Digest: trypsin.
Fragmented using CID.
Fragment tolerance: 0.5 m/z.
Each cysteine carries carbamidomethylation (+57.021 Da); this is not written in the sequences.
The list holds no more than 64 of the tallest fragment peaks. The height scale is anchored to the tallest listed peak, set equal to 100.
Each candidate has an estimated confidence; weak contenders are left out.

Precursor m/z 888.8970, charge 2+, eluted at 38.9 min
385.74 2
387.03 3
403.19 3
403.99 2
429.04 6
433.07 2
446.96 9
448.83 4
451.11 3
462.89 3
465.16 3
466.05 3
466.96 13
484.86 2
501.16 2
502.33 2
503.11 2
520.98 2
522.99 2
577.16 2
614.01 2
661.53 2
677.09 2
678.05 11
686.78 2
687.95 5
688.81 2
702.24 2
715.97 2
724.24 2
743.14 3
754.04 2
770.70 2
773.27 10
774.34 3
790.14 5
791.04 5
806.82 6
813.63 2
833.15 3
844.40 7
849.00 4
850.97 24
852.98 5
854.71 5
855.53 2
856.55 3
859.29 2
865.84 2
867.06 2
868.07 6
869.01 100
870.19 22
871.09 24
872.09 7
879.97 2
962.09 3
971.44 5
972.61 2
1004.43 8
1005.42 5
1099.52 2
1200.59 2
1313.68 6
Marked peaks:
  577.16 y6
  678.05 y7
  773.27 b7
  774.34 b7 M+1
  879.97 precursor-H2O(2+)
  971.44 b9
  972.61 b9 M+1
  1004.43 y11
  1005.42 y11 M+1
  1313.68 b13
Putative peptide: DVSRDEAPTGATIESGGD (90%)
PTMs: none
Molecular formula: C70H113N21O33
Calculated monoisotopic mass: 1775.7810 Da
Explained intensity: 14%
Observed mass: 1775.779 Da
Residues the ladder does not order: D1-A7, P8-T9, G10-A11, E14-D18